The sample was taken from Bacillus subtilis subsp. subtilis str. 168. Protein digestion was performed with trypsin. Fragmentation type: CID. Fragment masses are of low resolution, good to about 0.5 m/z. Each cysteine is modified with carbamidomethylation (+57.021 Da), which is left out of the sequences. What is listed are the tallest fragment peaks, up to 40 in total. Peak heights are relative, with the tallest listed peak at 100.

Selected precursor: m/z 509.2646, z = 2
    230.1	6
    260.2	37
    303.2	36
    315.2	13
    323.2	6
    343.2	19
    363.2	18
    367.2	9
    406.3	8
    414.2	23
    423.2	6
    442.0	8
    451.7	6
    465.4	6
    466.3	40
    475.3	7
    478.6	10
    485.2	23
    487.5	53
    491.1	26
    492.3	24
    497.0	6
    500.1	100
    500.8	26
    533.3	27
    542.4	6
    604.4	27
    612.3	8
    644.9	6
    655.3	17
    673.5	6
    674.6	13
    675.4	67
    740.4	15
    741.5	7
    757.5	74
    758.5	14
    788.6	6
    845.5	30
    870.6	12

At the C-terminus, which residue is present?
Lysine (K).

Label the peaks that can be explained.
363.2 y3 +SEK, 533.3 y5 +GL, 604.4 y6 +A, 675.4 y7 +A, 788.6 y8 +I, 845.5 y9 +G, 423.2 y9++, 230.1 b2 +(+43.01)-EG, 343.2 b3 +I, 414.2 b4 +A, 485.2 b5 +A, 542.4 b6 +G, 655.3 b7 +L, 315.2 a3, 500.1 p-H2O++

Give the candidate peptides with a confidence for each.
(+43.01)-EGIAAGLSEK 0.90

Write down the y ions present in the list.
y3, y5, y6, y7, y8 and y9.

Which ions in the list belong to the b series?
b2, b3, b4, b5, b6 and b7.

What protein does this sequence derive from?
Aerobic glycerol-3-phosphate dehydrogenase (glpD, P18158), residues 434 to 443.

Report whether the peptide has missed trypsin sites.
None present.